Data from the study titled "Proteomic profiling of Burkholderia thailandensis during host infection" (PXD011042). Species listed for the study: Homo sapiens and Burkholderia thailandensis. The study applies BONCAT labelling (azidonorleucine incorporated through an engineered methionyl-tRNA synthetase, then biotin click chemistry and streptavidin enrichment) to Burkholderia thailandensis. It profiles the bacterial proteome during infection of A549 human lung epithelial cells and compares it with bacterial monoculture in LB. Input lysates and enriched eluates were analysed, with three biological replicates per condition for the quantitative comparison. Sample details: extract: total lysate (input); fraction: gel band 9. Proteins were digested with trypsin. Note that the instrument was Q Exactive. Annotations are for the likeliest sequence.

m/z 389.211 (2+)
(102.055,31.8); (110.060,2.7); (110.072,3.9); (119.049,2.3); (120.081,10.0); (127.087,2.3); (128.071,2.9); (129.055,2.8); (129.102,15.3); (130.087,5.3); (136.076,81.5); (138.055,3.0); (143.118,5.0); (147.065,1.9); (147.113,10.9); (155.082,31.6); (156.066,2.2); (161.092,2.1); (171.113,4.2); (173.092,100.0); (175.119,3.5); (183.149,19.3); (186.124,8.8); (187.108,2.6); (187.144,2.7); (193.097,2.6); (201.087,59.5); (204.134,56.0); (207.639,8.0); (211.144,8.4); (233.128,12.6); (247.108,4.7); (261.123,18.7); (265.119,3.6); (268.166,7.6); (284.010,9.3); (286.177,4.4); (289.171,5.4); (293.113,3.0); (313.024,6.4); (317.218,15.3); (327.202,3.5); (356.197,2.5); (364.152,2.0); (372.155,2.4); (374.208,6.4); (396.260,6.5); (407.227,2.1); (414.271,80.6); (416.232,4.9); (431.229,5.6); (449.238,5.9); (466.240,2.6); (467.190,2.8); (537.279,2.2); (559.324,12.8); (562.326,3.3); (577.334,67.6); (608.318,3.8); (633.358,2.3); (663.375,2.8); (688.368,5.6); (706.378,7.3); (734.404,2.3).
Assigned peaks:
y1: 147.113
y2: 204.134
y3: 317.218
y4: 414.271
y4²⁺: 207.639
y5: 577.334
y5²⁺: 289.171
y6: 706.378
b2: 201.087
b3: 364.152
y1-H2O: 129.102
y1-NH3: 130.087
y2-H2O: 186.124
y2-NH3: 187.108
y4-H2O: 396.260
y6-H2O: 688.368
a2: 173.092
int. IG-CO: 143.118
int. IG: 171.113
int. PI-CO: 183.149
int. PI: 211.144
int. YP-CO: 233.128
int. YP: 261.123
int. EY-CO: 265.119
int. PIG: 268.166
int. EY: 293.113
int. YPI: 374.208
int. YPIG: 431.229
immonium E: 102.055
immonium Y: 136.076
Proposed peptides:
#1 AEYPIGK | 0.99
PTMs: none; Formula: C36H56N8O11; Calculated mass: 776.4069 Da; Bonds covered: 6 of 6; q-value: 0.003; Protein match: Fe2+ transport family protein (C7S16_5185, A0AAW9CQG2); Residues: 25-31; Protein's organism: Burkholderia thailandensis; Observed mass: 776.407 Da; Specificity: one end was not made by the enzyme; Residues whose order the peaks leave open: none